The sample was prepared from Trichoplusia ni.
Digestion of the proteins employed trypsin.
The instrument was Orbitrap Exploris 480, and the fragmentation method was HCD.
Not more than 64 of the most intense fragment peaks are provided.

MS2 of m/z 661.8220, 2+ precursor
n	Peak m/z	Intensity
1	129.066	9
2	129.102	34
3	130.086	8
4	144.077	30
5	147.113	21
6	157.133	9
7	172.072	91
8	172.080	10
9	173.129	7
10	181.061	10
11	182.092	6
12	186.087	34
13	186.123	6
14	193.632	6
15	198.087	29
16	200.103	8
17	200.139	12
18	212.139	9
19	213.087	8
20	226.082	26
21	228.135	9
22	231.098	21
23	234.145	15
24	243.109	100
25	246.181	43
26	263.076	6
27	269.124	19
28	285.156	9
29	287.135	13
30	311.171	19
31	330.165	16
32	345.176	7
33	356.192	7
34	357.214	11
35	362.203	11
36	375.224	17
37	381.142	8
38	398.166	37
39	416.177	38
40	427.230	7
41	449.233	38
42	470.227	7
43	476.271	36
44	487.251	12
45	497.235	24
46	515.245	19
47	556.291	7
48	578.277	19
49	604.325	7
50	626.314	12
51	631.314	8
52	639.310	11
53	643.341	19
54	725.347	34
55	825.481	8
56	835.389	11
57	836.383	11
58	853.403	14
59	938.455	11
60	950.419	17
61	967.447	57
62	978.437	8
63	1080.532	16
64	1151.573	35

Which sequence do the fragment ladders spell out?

For precursor m/z 661.8220 and charge 2+: neutral mass 1321.629 Da.

y series | from C-terminus | start H2O + H+ (19.018):
y1 147.113: +128.095 = K
y2 234.145: +87.032 = S
y3 362.203: +128.058 = Q
y4 449.233: +87.030 = S
y5 578.277: +129.044 = E
y6 725.347: +147.070 = F
y7 853.403: +128.056 = Q
y8 967.447: +114.044 = N
y9 1080.532: +113.085 = L/I
y10 1151.573: +71.041 = A
From: last y ion; to: whole peptide (MH+); difference: 171.06 = a gap that may be G + N (this step gives no order)

Series: b; read from: N-terminus; start: a proton (1.007):
b 172.072: +171.065 = a gap that may be G + N (this step gives no order)
b 243.109: +71.037 = A
b 356.192: +113.083 = L/I

Together the steps give [171.065]ALNQFESQSK, with each open stretch written as its mass. Any L could be I.

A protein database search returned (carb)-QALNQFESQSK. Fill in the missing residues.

(carb)-Q weighs 171.064, for the gap of 171.065.
The whole peptide comes to 1321.626 Da, against 1321.629 measured.

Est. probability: 0.90
Identified fragments: 147.113 y1; 234.145 y2; 362.203 y3; 449.233 y4; 578.277 y5; 725.347 y6; 853.403 y7; 967.447 y8; 1080.532 y9; 1151.573 y10; 172.072 b1; 243.109 b2; 356.192 b3; 129.102 y1-H2O; 130.086 y1-NH3; 345.176 y3-NH3; 835.389 y7-H2O; 836.383 y7-NH3; 950.419 y8-NH3; 226.082 b2-NH3; 144.077 a1; 200.139 internal LN-CO; 228.135 internal LN; 427.230 internal ALNQ